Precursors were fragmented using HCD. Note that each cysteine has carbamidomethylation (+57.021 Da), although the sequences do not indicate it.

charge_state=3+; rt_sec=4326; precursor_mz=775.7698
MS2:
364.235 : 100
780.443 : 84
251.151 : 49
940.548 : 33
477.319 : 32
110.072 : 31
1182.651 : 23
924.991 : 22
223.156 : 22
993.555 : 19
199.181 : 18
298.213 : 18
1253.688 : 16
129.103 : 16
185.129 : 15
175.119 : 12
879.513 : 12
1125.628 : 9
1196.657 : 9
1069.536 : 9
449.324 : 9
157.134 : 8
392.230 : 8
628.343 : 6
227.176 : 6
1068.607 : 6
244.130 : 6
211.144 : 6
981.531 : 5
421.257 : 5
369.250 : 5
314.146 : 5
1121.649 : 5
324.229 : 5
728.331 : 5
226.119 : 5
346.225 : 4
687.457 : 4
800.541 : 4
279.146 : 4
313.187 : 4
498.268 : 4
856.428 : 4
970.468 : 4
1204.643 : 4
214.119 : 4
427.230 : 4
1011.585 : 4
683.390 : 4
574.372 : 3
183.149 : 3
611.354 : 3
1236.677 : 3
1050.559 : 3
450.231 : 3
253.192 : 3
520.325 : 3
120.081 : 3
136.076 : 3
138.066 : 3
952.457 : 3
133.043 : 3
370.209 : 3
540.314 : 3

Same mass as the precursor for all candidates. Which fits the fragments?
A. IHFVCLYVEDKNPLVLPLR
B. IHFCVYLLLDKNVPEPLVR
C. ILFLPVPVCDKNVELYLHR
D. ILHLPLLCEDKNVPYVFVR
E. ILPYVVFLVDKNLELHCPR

D
The b and y ion matches total 2 for A, 2 for B, 2 for C, 18 for D and 3 for E.

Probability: 0.99
Marked peaks:
mz,ion
110.07,H immonium
120.08,F immonium
133.04,C(cam) immonium
136.08,Y immonium
175.12,y1
183.15,internal LP-CO
199.18,a2
211.14,internal LP
214.12,internal NV
223.16,internal LH-CO
227.18,b2
244.13,internal DK
251.15,internal LH
324.23,internal LPL
346.23,b3-H2O
364.24,b3
421.26,y3
449.32,a4
477.32,b4
520.33,y4
574.37,b5
683.39,y5
687.46,b6
728.33,internal PLLCED
780.44,y6
800.54,b7
879.51,y7
924.99,y15 2+
981.53,y16 2+
993.56,y8
1121.65,y9
1204.64,b10
1236.68,y10